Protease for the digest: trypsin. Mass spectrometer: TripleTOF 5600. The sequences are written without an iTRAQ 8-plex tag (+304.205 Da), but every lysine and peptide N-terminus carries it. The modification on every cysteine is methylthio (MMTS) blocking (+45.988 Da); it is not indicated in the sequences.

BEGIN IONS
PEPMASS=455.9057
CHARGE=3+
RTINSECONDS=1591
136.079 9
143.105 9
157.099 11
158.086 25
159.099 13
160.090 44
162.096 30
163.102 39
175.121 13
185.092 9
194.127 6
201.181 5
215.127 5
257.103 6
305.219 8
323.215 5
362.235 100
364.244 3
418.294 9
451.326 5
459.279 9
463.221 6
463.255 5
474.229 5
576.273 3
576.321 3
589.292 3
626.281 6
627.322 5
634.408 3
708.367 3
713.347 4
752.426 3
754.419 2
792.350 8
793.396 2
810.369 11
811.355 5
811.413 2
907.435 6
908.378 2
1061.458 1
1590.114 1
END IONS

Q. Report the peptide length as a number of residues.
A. Residues: 11.

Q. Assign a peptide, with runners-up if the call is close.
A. GPPPSYGGSSR
Confidence in the match: very strong, 99%
Also possible: none found

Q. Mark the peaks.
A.
175.121  y1+
362.235  b1+
459.279  b2+
463.221  y5+
626.281  y6+
792.350  y8-H2O+
810.369  y8+
907.435  y9+

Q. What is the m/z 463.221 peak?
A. The ion observed at m/z 463.221 is y5+. It represents the last 5 residues (GGSSR), charge 1+.

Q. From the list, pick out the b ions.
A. b1 and b2.

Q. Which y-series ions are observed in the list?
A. y1, y5, y6, y8 and y9.

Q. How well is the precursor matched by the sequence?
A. The m/z should be 455.9070 in theory, so the error is -2.8 ppm.